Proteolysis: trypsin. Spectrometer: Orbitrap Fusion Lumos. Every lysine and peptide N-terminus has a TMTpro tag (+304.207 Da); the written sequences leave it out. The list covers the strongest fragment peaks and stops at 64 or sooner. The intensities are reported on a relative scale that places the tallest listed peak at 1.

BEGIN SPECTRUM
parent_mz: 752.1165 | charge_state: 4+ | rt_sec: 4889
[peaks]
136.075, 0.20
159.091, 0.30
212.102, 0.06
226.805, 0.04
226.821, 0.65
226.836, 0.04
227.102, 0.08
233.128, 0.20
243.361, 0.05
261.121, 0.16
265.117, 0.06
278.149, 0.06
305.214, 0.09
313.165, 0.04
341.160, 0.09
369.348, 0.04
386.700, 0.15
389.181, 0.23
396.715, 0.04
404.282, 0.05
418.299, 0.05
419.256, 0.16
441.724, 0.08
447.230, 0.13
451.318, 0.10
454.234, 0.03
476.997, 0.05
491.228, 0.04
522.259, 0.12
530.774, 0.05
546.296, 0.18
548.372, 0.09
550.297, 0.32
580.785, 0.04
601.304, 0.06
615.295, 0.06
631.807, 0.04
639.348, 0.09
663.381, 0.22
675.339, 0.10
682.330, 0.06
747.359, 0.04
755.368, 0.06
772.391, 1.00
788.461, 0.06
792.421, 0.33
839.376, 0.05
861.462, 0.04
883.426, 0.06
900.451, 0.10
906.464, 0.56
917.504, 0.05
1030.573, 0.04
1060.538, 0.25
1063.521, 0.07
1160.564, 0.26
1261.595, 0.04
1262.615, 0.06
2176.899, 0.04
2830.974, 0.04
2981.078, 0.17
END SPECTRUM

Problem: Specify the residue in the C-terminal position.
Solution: R, arginine.

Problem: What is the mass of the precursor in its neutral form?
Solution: Mass (neutral) 3004.437 Da, computed as (m/z − 1.00728) × 4.

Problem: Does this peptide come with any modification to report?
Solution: No, none to report.

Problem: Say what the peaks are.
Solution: {"y4": 447.230, "y5": 546.296, "y6": 675.339, "y7": 772.391, "y7^2": 386.700, "y8": 900.451, "y9": 1063.521, "y10": 1160.564, "y10^2": 580.785, "b1": 419.256, "b2": 550.297, "b3": 663.381, "b4": 792.421, "b5": 906.464, "b7": 1060.538, "y7-NH3": 755.368, "y8-NH3": 883.426, "y8-H2O^2": 441.724, "int NP": 212.102, "int PE": 227.102, "int PY-CO": 233.128, "int PY": 261.121, "int YT": 265.117, "int PGW": 341.160, "int PYQ": 389.181, "Imm-Y": 136.075, "Imm-W": 159.091, "tag ion": 305.214}

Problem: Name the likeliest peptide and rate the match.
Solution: NMLENPGWYTAYTPYQPEVSQGR
Probability correct: 99%

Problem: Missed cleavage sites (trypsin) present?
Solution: No missed cleavages.

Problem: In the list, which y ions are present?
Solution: y4, y5, y6, y7, y8, y9 and y10.